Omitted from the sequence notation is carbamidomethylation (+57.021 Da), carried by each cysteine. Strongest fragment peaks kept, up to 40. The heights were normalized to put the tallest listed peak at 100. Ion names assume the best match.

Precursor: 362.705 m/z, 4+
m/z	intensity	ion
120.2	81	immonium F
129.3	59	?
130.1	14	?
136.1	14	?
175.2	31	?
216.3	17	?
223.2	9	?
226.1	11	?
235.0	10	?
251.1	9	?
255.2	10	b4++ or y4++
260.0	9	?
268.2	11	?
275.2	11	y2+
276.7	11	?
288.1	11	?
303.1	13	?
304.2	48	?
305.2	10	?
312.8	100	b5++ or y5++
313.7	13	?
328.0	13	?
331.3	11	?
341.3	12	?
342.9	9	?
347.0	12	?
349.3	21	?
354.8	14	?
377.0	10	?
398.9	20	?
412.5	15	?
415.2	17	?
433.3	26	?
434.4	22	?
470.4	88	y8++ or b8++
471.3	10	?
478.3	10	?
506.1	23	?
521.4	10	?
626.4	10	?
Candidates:
1. VRRPDTVDFSKK 90%
Molecular formula: C63H106N20O19
Monoisotopic mass: 1446.7943 Da
Matched intensity: 34%
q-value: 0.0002
Protein: Amidinotransferase (gatm, A0A1S1P0T0)
Position in protein: 118-129
Stretches of unproven order: V1-S10

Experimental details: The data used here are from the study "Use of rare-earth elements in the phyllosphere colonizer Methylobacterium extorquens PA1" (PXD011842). The sample was taken from Methylorubrum extorquens PA1. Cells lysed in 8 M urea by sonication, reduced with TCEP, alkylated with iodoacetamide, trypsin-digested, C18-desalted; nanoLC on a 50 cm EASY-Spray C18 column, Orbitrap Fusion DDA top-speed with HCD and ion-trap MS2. Sample details: strain: PA1; material: bacterial cells. The digest was prepared with trypsin. The peptide ions were fragmented by HCD; the mass spectrometer was Orbitrap Fusion. MS2 resolution: low (0.5 m/z tolerance).